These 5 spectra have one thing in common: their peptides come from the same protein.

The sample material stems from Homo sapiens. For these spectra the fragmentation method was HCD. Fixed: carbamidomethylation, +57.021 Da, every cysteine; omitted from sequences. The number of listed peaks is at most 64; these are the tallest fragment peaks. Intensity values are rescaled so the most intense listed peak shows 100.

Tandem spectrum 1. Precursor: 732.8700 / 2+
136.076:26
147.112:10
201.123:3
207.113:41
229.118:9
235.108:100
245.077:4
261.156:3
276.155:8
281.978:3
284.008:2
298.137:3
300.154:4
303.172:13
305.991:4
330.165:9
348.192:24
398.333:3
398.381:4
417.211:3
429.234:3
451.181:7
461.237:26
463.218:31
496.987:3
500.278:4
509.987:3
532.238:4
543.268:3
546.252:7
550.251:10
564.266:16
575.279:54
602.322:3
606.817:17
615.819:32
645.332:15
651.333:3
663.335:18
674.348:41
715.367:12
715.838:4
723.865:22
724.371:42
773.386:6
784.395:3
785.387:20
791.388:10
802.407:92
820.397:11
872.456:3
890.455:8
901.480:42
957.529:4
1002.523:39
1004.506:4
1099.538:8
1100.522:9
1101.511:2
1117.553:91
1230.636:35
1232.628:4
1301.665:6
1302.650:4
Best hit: YAIDTVQVNGQEK
Chance of being right: 99%
Fragment ions:
mz,ion
235.108,b2
802.407,y7
1117.553,y10
575.279,y5
901.480,y8
207.113,a2
674.348,y6
1002.523,y9
1230.636,y11
615.819,y11²⁺
463.218,b4
136.076,Y immonium
461.237,y4
348.192,b3
723.865,prec-H2O²⁺
785.387,y7-NH3
663.335,b6
606.817,y11-H2O²⁺
564.266,b5
645.332,b6-H2O
147.112,y1
791.388,b7
330.165,int IDT
229.118,int ID
1100.522,y10-NH3
276.155,y2
1099.538,y10-H2O
890.455,b8
546.252,b5-H2O
1301.665,y12
773.386,b7-H2O
1004.506,b9
300.154,int AID
201.123,int TV
429.234,int IDTV
651.333,y12²⁺
872.456,b8-H2O
784.395,y7-H2O

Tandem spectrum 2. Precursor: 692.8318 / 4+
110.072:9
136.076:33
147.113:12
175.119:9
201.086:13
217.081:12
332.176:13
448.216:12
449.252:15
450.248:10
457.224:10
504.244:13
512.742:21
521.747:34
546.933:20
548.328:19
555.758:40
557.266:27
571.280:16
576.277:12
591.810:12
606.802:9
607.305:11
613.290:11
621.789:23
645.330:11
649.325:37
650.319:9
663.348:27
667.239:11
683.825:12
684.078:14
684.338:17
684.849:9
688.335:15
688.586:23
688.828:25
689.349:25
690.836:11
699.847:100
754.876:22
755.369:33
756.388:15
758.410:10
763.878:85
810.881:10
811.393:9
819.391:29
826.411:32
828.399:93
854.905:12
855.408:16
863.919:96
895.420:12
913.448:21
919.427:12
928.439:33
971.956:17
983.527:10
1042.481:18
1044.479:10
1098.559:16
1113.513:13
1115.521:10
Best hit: PTHIVDYSEAEQTDEELREEIHK
Chance of being right: 99%
Fragment ions:
mz,ion
699.847,y11²⁺
863.919,y14²⁺
828.399,y13²⁺
763.878,y12²⁺
649.325,y10²⁺
521.747,b9²⁺
755.369,y12-NH3²⁺
928.439,y15²⁺
136.076,Y immonium
826.411,b7
819.391,y13-H2O²⁺
663.348,b6
557.266,b10²⁺
621.789,b11²⁺
688.586,prec-H2O⁴⁺+i
754.876,y12-H2O²⁺
913.448,b8
512.742,b9-H2O²⁺
1042.481,b9
971.956,y16²⁺
855.408,y14-NH3²⁺
449.252,b4
688.335,prec-H2O⁴⁺
201.086,int EA
1113.513,b10
332.176,b6²⁺
147.113,y1
854.905,y14-H2O²⁺
576.277,y14³⁺
448.216,b8-H2O²⁺
217.081,int SE
919.427,y15-H2O²⁺
591.810,y9²⁺
645.330,b6-H2O
690.836,y11-H2O²⁺
457.224,b8²⁺
1044.479,y17-H2O²⁺
110.072,H immonium

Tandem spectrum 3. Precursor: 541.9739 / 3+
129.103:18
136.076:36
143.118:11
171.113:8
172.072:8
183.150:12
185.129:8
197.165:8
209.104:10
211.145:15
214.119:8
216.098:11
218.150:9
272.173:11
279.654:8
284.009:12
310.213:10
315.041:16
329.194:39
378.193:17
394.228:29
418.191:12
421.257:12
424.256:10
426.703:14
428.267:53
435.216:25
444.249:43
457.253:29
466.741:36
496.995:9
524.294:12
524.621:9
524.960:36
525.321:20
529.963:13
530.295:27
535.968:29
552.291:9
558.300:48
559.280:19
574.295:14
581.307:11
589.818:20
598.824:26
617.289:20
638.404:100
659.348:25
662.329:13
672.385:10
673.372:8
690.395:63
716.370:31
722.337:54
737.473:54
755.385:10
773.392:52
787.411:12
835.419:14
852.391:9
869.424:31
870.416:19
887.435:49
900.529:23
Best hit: KWIPLVNGGTTQGPR
Chance of being right: 99%
Fragment ions:
mz,ion
638.404,b5
737.473,b6
428.267,b3
773.392,y8
887.435,y9
558.300,y5
329.194,y3
869.424,y9-H2O
716.370,y7
535.968,prec-H2O³⁺
457.253,y4
598.824,y12²⁺
435.216,y9-H2O²⁺
659.348,y6
525.321,b4
589.818,y12-H2O²⁺
870.416,y9-NH3
378.193,y8-H2O²⁺
211.145,int IP
183.150,int IP-CO
272.173,y2
216.098,int GGT
755.385,y8-H2O
310.213,int PLV
424.256,int PLVN
172.072,int NG
214.119,int VN
279.654,y5²⁺
Probably co-isolated: AVLHPTAPLYDPEAK, 3+, precursor 541.29. Ions: b2 171.113, y2 218.150, b4 421.257, y4 444.249, b7 690.395, y6 722.337, y7 835.419, b9 900.529

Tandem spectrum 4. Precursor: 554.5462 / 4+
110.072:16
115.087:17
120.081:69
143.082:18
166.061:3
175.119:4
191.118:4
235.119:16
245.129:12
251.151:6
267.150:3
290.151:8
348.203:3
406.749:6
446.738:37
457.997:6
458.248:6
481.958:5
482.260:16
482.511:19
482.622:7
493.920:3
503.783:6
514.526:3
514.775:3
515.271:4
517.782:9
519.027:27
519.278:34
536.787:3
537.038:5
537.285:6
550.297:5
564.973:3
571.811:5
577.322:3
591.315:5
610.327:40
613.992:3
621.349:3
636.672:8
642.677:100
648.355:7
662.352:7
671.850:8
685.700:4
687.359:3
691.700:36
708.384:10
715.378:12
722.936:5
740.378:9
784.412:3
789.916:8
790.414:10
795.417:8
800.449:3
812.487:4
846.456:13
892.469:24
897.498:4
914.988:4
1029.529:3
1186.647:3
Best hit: AAFPHLVHAELHPSSFWLR
Chance of being right: 99%
Fragment ions:
mz,ion
642.677,y16³⁺
120.081,F immonium
610.327,y15³⁺
446.738,y7²⁺
691.700,y17³⁺
519.278,y17⁴⁺+i
519.027,y17⁴⁺
892.469,y7
482.511,y16⁴⁺+i
143.082,b2
115.087,a2
235.119,int PH
110.072,H immonium
482.260,y16⁴⁺
846.456,y14²⁺
245.129,int FP
715.378,y18³⁺
708.384,y5
790.414,y13²⁺+i
740.378,y12²⁺
789.916,y13²⁺
290.151,b3
795.417,y6
671.850,y11²⁺
662.352,b12²⁺
251.151,int HL
537.285,b10²⁺
571.811,y9²⁺
537.038,y18⁴⁺+i
175.119,y1
515.271,y8²⁺
914.988,y15²⁺
536.787,y18⁴⁺
1186.647,b11
348.203,int PHL
621.349,y4
493.920,y12³⁺
1029.529,y8

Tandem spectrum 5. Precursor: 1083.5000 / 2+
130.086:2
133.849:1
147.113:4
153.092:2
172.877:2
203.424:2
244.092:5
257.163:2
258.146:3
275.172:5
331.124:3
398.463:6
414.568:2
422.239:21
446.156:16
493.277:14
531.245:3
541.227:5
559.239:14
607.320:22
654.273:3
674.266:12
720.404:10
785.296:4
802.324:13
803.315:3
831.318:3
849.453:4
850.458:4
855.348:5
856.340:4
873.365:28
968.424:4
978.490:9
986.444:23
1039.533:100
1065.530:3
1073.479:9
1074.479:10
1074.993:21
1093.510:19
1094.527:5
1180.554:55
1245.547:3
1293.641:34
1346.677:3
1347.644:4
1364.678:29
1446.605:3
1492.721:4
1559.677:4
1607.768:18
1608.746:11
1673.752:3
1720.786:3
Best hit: SDQDLDQALSDEELNAFQK
Chance of being right: 99%
Fragment ions:
mz,ion
1180.554,y10
1293.641,y11
1364.678,y12
873.365,b8
986.444,b9
607.320,y5
1074.993,prec-NH3²⁺
422.239,y3
1093.510,y9
1607.768,y14
446.156,b4
559.239,b5
493.277,y4
802.324,b7
674.266,b6
720.404,y6
1074.479,prec-H2O²⁺
1073.479,b10
978.490,y8
541.227,b5-H2O
244.092,int DQ
275.172,y2
855.348,b8-H2O
147.113,y1
1347.644,y12-NH3
856.340,b8-NH3
1559.677,b14
1492.721,y13
849.453,y7
785.296,b7-NH3
968.424,b9-H2O
1446.605,b13
531.245,a5
331.124,b3
258.146,y2-NH3
1346.677,y12-H2O
257.163,y2-H2O
130.086,y1-NH3

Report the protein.
Mitochondrial Rho GTPase 2 (RHOT2, Q8IXI1).

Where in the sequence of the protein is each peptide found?
PTHIVDYSEAEQTDEELREEIHK (52-74), KWIPLVNGGTTQGPR (96-110), SDQDLDQALSDEELNAFQK (196-214), YAIDTVQVNGQEK (453-465), AAFPHLVHAELHPSSFWLR (574-592).

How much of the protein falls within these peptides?
Sequence coverage is 14% (89 of 618 residues).